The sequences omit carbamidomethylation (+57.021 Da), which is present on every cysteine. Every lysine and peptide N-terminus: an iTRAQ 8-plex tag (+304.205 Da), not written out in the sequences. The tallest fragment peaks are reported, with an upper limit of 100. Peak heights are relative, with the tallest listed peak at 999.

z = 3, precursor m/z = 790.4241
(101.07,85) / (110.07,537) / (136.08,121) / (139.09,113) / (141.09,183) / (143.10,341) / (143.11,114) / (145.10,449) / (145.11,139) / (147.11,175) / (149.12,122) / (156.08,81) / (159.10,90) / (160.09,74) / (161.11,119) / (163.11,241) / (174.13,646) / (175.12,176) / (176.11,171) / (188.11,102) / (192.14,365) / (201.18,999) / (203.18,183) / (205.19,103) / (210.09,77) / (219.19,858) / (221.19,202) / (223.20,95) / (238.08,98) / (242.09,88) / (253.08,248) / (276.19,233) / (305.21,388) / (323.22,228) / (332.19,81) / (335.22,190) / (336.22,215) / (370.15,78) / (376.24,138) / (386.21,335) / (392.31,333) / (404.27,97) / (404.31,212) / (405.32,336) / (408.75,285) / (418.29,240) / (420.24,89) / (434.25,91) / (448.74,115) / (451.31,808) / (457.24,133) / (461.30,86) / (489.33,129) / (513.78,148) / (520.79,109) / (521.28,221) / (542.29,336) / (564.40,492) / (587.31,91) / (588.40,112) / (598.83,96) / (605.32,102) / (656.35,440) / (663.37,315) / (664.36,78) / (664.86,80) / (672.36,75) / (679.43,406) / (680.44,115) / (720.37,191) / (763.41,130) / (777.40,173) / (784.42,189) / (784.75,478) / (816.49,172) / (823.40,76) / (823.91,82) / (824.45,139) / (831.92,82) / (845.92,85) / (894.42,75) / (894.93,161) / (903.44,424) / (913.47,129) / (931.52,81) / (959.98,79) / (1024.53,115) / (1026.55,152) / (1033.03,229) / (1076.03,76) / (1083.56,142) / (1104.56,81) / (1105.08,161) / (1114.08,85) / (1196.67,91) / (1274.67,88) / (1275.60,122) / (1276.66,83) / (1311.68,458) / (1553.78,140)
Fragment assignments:
| m/z | ion |
|---|---|
| 451.31 | y1 +K |
| 564.40 | y2 +I |
| 679.43 | y3 +D |
| 816.49 | y4 +H |
| 408.75 | y4^2+ |
| 587.31 | y7^2+ +DQN |
| 672.36 | y9^2+ +GL |
| 461.30 | b1 +R |
| 663.37 | b3 +SD |
| 332.19 | b3^2+ |
| 913.47 | b5 +SY |
| 457.24 | b5^2+ |
| 1026.55 | b6 +L |
| 513.78 | b6^2+ |
| 1083.56 | b7 +G |
| 542.29 | b7^2+ |
| 1196.67 | b8 +L |
| 598.83 | b8^2+ |
| 1311.68 | b9 +D |
| 656.35 | b9^2+ |
| 720.37 | b10^2+ +Q |
| 1553.78 | b11 +N |
| 777.40 | b11^2+ |
| 845.92 | b12^2+ +H |
| 903.44 | b13^2+ +D |
| 959.98 | b14^2+ +I |
| 520.79 | y6-H2O^2+ |
| 521.28 | y6-NH3^2+ |
| 894.42 | b13-H2O^2+ |
| 894.93 | b13-NH3^2+ |
| 784.42 | parent-H2O^3+ |
| 784.75 | parent-NH3^3+ |
| 101.07 | Q immonium |
| 110.07 | H immonium |
| 136.08 | Y immonium |
Potential peptides:
1. RSDSYLGLDQNHDIK (0.99)
Monoisotopic mass: 2368.2596 Da
Precursor error: -3.9 ppm
Explained intensity: 40%
Bonds covered: 12 of 14
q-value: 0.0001
From protein: Translocation protein SEC63-like (C7M84_007788, A0A423TB76)
Location: 877-891
Taxon: Penaeus vannamei
Precursor neutral mass: 2368.250 Da
Cleavage: one end was not made by the enzyme

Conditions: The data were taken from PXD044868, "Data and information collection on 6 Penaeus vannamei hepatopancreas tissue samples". The sample was sourced from Penaeus vannamei. The peptides result from digestion with trypsin. Instrument for these spectra: Q Exactive HF.